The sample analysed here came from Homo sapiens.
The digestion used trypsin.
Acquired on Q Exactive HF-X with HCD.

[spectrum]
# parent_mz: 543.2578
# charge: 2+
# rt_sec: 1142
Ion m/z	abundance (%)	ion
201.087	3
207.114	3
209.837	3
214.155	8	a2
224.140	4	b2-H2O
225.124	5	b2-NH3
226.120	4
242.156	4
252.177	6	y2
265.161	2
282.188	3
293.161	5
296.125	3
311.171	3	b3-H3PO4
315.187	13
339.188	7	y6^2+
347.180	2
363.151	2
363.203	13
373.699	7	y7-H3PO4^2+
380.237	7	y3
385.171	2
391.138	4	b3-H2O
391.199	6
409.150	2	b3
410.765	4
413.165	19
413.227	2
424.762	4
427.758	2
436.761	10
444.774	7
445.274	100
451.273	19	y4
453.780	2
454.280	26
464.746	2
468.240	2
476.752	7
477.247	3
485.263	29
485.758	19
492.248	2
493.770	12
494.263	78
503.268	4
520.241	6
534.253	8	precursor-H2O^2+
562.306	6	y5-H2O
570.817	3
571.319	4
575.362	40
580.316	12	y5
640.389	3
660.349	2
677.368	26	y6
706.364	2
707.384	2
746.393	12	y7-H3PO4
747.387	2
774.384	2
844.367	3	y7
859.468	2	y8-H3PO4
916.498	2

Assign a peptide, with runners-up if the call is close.
QLS(ph)PEAQAR(+6)
Estimated confidence: 99%